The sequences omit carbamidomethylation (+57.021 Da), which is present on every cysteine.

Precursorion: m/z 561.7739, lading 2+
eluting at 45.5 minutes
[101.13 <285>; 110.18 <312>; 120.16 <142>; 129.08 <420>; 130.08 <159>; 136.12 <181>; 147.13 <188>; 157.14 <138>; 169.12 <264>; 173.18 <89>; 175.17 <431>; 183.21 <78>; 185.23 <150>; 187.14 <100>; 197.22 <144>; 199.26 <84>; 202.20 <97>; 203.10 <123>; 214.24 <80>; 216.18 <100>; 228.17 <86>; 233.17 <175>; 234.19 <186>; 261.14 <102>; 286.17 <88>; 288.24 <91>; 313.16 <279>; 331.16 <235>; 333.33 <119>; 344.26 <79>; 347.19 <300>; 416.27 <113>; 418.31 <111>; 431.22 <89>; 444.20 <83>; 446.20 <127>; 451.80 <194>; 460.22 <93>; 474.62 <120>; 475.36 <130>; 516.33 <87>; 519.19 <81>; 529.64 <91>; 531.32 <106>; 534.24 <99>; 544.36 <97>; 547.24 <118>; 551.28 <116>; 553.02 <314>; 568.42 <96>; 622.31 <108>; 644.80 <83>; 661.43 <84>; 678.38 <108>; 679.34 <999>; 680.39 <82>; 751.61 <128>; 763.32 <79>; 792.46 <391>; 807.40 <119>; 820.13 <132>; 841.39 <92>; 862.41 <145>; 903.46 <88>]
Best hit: DSQIGAW[+31.9898]VSK [90%]
Mods: dioxidation on W7 | Formula: C48H75N13O18 | Precursor error: -1.8 ppm | Share of listed intensity explained: 44%
Ion assignments:
- 147.13: y1
- 234.19: y2
- 333.33: y3
- 551.28: y4
- 622.31: y5
- 679.34: y6
- 792.46: y7
- 203.10: b2
- 331.16: b3
- 444.20: b4
- 129.08: y1-H2O
- 216.18: y2-H2O
- 534.24: y4-NH3
- 903.46: y8-NH3
- 313.16: b3-H2O
- 175.17: a2
- 416.27: a4
- 553.02: prec-H2O²⁺
- 680.39: y6 isotope

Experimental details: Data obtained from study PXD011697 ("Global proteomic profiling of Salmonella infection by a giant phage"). Organism of origin: Salmonella phage SPN3US. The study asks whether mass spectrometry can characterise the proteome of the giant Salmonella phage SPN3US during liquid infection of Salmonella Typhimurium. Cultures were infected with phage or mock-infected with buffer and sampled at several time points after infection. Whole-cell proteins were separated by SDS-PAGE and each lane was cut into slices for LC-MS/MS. Sample details: material: cells; medium: M9CA medium with glucose. The proteins had been digested by trypsin. Instrument: Orbitrap Fusion Lumos. Fragment m/z values are accurate only to about 0.5.